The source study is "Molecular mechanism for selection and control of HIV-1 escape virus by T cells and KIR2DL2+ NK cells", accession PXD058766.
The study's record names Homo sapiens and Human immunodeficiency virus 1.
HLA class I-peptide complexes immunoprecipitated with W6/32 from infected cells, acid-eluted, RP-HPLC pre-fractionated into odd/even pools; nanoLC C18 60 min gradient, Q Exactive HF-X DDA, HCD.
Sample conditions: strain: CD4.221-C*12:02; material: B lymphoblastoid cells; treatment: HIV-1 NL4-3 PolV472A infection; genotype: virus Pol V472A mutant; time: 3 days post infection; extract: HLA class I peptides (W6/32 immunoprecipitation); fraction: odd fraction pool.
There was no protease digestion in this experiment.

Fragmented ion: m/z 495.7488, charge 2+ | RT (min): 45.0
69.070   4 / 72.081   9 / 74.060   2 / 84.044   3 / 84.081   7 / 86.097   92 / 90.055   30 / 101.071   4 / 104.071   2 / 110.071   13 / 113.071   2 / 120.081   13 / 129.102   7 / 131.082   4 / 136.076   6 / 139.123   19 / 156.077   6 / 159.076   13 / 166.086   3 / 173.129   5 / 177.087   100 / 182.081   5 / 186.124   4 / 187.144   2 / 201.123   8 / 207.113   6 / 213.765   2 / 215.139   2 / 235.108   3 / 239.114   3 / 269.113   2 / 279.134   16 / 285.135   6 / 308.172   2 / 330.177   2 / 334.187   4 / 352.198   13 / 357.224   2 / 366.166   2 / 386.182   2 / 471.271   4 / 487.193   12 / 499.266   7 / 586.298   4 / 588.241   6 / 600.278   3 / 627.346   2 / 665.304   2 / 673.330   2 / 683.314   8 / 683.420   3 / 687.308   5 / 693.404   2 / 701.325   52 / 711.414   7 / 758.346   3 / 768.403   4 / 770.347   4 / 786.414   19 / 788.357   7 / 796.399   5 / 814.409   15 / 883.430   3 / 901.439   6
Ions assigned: 177.087: y2 | 86.097: imm. L/I | 701.325: b6 | 90.055: y1 | 786.414: a7 | 814.409: b7 | 110.071: imm. H | 159.076: y2-H2O | 120.081: imm. F | 352.198: b3 | 487.193: HFSD internal | 683.314: b6-H2O | 201.123: IS internal | 499.266: b4 | 207.113: FS-CO internal | 285.135: HF internal | 901.439: b8 | 796.399: b7-H2O | 173.129: IS-CO internal | 334.187: b3-H2O | 471.271: a4 | 586.298: b5 | 235.108: FS internal | 239.114: TH internal | 883.430: b8-H2O | 758.346: y7-H2O | 187.144: a2 | 386.182: THF internal | 215.139: b2 | 74.060: imm. T | 673.330: a6
Suggested sequence: LTHFSDISA
Conf.: 99%
Mods: none; Monoisotopic mass: 989.4818 Da; Matched intensity: 74%; Observed mass: 989.483 Da